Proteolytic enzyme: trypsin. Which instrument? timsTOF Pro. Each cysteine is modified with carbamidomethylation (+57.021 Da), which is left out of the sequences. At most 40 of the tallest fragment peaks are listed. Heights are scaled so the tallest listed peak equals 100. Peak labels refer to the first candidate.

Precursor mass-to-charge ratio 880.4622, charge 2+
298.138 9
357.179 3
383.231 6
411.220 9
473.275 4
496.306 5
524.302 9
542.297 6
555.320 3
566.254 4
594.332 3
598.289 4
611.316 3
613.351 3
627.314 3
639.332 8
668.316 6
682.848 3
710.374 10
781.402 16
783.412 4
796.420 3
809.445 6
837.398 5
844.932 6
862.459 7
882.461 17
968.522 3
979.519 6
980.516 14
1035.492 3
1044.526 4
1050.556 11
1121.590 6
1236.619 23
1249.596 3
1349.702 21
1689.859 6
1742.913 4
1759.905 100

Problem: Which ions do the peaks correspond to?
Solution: 298.138 [b3], 411.220 [b4], 473.275 [y5], 524.302 [b5], 566.254 [int PFYGT], 639.332 [b6], 710.374 [b7], 781.402 [b8], 783.412 [y7], 796.420 [y15++], 844.932 [y16++], 862.459 [b9-H2O], 979.519 [y9], 1050.556 [y10], 1121.590 [y11], 1236.619 [y12], 1349.702 [y13], 1759.905 [precursor]

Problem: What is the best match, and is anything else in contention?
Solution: APEIIDAAVPFYGTPAK (confidence 0.99)

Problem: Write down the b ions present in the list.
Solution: b3, b4, b5, b6, b7 and b8.

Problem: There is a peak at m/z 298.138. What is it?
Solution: The peak at m/z 298.138 comes from b3, that is, the first 3 residues (APE), charge 1+.

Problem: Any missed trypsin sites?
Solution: Count: 0.